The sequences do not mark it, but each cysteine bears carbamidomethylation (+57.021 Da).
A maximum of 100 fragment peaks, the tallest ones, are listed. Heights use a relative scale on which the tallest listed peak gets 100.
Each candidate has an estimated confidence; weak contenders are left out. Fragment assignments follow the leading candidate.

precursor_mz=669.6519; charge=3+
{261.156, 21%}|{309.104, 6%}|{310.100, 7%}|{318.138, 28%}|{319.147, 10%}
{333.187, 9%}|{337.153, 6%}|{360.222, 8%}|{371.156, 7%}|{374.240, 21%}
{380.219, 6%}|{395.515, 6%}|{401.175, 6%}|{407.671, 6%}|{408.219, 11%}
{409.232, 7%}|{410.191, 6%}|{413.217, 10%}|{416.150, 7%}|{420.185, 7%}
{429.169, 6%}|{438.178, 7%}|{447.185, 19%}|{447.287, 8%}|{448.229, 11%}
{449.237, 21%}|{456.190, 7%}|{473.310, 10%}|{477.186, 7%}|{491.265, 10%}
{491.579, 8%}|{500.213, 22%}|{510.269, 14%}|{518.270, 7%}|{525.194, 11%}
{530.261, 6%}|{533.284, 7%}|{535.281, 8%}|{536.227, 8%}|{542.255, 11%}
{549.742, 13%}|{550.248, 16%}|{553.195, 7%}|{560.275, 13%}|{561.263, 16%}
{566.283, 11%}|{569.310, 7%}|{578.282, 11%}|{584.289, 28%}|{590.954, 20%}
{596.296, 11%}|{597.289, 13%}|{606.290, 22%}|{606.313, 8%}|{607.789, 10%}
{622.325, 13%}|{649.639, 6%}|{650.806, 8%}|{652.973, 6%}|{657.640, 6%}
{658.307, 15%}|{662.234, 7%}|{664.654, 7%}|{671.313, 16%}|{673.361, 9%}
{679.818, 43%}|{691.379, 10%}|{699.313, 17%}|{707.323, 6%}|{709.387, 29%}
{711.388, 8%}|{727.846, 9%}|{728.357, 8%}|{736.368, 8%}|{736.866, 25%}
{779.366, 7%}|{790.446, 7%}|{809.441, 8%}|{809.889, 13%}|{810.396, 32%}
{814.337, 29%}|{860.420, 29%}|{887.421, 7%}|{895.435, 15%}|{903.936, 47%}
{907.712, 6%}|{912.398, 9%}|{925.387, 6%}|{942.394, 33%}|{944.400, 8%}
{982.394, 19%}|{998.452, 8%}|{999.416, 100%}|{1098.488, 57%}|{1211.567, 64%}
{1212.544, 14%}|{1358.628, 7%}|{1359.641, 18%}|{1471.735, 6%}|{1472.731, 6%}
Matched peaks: 333.187 is y2 +WK, 584.289 is y4 +HN, 699.313 is y5 +D, 814.337 is y6 +D, 407.671 is y6++, 942.394 is y7 +Q, 999.416 is y8 +G, 500.213 is y8++, 1098.488 is y9 +V, 549.742 is y9++, 1211.567 is y10 +L, 606.290 is y10++, 1358.628 is y11 +F, 679.818 is y11++, 1471.735 is y12 +L, 736.368 is y12++, 809.889 is y13++ +F, 860.420 is y14++ +T, 903.936 is y15++ +S, 536.227 is b5, 982.394 is y8-NH3, 597.289 is y10-H2O++, 671.313 is y11-NH3++, 727.846 is y12-NH3++, 895.435 is y15-NH3++, 371.156 is b4-H2O, 261.156 is int. FL, 360.222 is int. FLV, 374.240 is int. LFL, 449.237 is int. STFL, 473.310 is int. LFLV, 550.248 is y9++ M+1, 1472.731 is y12 M+1
Hits:
#1 AESTFLFLVGQDDHNWK (0.99)
PTMs: none; Elemental formula: C92H131N23O28; Calculated mass: 2005.9534 Da; Mass error: -9.7 ppm; Matched intensity: 52%; Bond coverage: 13 of 16; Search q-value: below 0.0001; Measured neutral mass: 2005.934 Da

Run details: Recorded for this sample: organism: Macaca fascicularis; material: sperm. The sample was digested using trypsin. Data were collected on timsTOF Pro.